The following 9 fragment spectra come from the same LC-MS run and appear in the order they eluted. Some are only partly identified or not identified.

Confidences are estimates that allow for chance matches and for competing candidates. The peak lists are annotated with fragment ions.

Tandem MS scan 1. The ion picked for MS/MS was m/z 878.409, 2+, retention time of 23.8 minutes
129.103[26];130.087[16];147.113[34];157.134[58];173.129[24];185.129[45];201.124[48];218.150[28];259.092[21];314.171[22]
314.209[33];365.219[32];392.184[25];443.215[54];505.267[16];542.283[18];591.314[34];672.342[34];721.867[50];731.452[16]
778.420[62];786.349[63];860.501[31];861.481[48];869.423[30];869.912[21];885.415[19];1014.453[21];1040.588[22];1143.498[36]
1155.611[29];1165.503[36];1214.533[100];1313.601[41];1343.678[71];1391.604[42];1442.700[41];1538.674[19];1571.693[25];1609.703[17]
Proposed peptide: no peptide assigned
Measured neutral mass: 1754.803 Da

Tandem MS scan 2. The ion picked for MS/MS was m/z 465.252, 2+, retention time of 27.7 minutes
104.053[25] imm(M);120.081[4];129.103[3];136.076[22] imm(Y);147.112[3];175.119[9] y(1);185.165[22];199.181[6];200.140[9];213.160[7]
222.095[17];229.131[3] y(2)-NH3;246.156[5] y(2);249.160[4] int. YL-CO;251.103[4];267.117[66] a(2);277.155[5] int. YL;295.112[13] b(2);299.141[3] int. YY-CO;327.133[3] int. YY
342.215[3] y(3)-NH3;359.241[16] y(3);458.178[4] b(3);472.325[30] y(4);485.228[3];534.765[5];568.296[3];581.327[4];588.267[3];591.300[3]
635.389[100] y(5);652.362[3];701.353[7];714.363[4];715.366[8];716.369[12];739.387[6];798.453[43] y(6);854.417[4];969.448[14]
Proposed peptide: MYYLIAR
Posterior probability: 0.99
Lower-ranked matches: none close
Chemical formula: C44H68N10O10S | Measured neutral mass: 928.489 Da | Order not shown by the fragments: none

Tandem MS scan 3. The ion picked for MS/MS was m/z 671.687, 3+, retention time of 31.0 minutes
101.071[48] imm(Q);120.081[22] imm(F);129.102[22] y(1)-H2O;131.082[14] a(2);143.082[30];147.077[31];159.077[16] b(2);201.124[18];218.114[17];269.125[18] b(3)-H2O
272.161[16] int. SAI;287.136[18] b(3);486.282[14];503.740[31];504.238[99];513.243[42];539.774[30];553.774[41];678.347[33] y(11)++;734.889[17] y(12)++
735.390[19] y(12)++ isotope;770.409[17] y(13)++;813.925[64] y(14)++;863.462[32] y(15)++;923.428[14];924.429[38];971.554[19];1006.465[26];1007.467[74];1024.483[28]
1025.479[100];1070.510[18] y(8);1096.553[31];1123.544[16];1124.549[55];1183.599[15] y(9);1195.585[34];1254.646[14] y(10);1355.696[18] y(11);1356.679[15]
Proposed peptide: ASQVSAITALQDKEFFEK as its M+1 isotope
Posterior probability: 0.99
Lower-ranked matches: none close
Chemical formula: C90H142N22O30 | Measured neutral mass: 2012.039 Da (M+1 peak) | Order not shown by the fragments: A1-S2, Q11-K18

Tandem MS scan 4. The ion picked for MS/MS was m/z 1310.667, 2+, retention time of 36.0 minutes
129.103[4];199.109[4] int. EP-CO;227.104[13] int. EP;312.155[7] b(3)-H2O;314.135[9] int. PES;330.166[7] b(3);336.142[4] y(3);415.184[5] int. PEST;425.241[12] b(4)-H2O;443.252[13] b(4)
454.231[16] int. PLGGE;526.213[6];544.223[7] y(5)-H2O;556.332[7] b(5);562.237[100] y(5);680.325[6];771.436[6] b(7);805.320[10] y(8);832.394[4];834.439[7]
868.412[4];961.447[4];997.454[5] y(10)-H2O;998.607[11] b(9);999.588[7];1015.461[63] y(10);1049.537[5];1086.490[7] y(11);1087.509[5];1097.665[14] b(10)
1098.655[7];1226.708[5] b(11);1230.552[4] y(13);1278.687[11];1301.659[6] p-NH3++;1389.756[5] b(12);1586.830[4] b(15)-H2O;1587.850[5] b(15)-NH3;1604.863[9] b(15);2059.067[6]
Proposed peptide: DITLINTKVVEYGSAPLGGEPESTE as its M+1 isotope
Posterior probability: 0.99
Lower-ranked matches: none close
Chemical formula: C114H183N27O43 | Measured neutral mass: 2619.319 Da (M+1 peak) | Order not shown by the fragments: D1-T3, N6-T7, K8-V9, G13-S14, P16-L17, G18-E20, P21-E22, S23-E25

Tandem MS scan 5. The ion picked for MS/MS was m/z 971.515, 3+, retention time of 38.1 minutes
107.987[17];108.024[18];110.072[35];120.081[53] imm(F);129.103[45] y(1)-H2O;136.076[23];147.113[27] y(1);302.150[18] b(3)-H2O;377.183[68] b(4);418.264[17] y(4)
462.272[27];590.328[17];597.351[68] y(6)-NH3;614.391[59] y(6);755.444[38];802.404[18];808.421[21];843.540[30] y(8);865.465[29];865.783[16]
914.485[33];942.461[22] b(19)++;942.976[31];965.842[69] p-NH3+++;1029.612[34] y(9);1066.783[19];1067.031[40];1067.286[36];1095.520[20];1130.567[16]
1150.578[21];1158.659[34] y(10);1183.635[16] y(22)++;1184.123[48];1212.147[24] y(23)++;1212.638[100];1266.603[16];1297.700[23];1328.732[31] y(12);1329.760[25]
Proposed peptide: ATFGIGPGDKATFDALGIEWTKPVGTIK, carrying a sodium ion in place of a proton (+21.982 Da) at an undetermined site
Posterior probability: 0.40
Lower-ranked matches: none close
Measured neutral mass: 2911.523 Da

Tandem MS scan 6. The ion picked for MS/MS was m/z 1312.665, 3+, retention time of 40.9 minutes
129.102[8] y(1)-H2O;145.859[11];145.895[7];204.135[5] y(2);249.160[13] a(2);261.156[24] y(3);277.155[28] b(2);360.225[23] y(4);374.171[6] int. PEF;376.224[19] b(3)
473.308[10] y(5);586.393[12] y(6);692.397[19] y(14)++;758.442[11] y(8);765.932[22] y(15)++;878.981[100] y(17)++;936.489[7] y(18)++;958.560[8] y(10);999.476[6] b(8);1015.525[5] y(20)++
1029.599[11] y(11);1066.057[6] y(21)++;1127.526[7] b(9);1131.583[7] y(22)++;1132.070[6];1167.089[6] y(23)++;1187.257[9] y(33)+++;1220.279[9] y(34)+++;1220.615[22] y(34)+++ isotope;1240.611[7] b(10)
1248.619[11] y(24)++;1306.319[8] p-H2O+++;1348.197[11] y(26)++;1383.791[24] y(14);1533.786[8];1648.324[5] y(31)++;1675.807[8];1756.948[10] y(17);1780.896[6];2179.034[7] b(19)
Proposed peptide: YLVYTTEEQLAKYAMTGTDPEFPEKATVGDIIVGGK as its M+1 isotope
Posterior probability: 0.99
Lower-ranked matches: none close
Chemical formula: C178H276N40O58S | Measured neutral mass: 3934.973 Da (M+1 peak) | Order not shown by the fragments: Y1-L2, Y4-T5, T6-E8, A11-K12, G17-T18, P20-E21, P23-K25, T27-V28, G29-D30, G35-K36

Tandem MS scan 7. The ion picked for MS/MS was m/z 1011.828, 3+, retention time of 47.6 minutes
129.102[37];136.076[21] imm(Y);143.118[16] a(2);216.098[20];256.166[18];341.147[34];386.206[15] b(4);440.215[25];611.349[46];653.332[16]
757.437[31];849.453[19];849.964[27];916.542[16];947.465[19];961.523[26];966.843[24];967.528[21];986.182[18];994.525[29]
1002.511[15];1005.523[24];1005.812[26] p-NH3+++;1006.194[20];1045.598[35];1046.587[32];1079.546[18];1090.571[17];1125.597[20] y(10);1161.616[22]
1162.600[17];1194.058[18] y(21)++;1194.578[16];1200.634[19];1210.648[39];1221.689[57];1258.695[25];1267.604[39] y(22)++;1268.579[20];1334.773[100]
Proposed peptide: AVTNIFNDAEM[Oxidation]EISENIYTGVSKDISR as its M+1 isotope
Posterior probability: 0.60
Lower-ranked matches: none close
Measured neutral mass: 3032.462 Da (M+1 peak)

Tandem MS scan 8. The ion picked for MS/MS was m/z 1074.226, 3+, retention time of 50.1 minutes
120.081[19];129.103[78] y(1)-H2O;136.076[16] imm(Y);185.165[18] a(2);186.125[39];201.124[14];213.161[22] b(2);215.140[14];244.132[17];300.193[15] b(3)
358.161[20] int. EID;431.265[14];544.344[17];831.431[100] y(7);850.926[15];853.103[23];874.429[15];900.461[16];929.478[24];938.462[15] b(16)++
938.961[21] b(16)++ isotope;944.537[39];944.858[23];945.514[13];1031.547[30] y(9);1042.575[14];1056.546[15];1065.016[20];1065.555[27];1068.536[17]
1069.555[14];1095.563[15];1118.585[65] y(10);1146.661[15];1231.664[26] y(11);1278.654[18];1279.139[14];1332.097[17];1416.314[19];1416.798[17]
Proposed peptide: IVSIIDNNDNKYEIDELISSIPIDEMVK as its M+1 isotope
Posterior probability: 0.75
Lower-ranked matches: IVSIIDNNDN[Deamidated]KYEIDELISSIPIDEMVK, 0.05; IVSIIDNN[Deamidated]DNKYEIDELISSIPIDEMVK, 0.05
The 1 Da shift has two readings: isotope or deamidation.
Measured neutral mass: 3219.656 Da (M+1 peak)

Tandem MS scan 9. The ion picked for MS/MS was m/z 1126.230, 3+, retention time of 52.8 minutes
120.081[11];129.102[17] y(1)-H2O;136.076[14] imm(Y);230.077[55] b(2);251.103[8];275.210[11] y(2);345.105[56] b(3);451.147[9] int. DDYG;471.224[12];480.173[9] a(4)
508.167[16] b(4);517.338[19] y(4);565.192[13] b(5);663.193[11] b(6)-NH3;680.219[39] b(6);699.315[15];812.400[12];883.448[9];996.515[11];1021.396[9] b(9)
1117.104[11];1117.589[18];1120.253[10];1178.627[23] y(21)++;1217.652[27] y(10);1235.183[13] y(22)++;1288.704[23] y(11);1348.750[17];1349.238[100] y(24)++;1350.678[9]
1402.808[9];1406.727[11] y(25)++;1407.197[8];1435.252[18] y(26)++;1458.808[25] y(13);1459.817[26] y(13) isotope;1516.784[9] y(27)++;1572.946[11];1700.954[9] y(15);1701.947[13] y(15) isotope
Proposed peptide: NDDYGDPMLNN[Deamidated]EIAIELGLATEEELVEIKK
Posterior probability: 0.45
Lower-ranked matches: NDDYGDPMLN[Deamidated]NEIAIELGLATEEELVEIKK, 0.40
The site of the modification is ambiguous.
Measured neutral mass: 3375.668 Da

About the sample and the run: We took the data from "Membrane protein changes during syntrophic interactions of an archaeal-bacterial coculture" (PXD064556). Organisms in this study: Nitratidesulfovibrio vulgaris str. Hildenborough and Methanococcus maripaludis S2. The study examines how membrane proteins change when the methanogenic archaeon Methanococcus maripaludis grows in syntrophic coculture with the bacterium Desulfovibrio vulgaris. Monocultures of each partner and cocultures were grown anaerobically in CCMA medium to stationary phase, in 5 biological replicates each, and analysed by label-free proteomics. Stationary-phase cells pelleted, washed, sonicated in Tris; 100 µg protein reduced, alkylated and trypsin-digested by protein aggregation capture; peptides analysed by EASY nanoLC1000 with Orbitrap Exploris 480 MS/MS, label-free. Recorded for this sample: treatment: monoculture; material: whole cells; medium: CCMA medium, anaerobic, 37 °C; time: stationary phase. Cleavage enzyme: trypsin. How were the spectra acquired? On Orbitrap Exploris 480, using HCD.